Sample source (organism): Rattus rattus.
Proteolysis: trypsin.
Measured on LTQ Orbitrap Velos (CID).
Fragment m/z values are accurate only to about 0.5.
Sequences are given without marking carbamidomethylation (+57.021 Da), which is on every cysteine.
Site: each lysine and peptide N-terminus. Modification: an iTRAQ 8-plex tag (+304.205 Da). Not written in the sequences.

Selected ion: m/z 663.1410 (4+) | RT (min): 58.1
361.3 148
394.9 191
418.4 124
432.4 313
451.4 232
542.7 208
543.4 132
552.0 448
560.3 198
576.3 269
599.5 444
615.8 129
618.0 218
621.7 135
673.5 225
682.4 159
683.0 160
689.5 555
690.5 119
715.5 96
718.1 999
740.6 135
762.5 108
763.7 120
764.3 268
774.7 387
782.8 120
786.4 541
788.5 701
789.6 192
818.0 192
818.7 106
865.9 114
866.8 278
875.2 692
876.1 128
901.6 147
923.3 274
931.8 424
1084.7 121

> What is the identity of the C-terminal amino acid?
R, arginine.

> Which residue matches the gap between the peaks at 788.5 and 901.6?
They sit 113.1 apart, and that matches leucine or isoleucine (L/I) (residue mass 113.1).

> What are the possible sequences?
GVDLVLNSLAEEKLQASVR
P(correct): 99%

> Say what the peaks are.
mz,ion
361.3,y(3)
394.9,b(5) 2+
432.4,y(4)
543.4,y(5)-NH3
552.0,b(8) 2+
560.3,y(5)
576.3,b(3)
599.5,b(9)-H2O 2+
618.0,y(8) 2+
621.7,y(14) 3+
673.5,y(6)
682.4,y(9) 2+
689.5,b(4)
690.5,b(4) iso1
718.1,y(10) 2+
774.7,y(11) 2+
788.5,b(5)
789.6,b(5) iso1
818.0,y(12) 2+
875.2,y(13) 2+
901.6,b(6)
931.8,y(14) 2+
1084.7,b(8)-H2O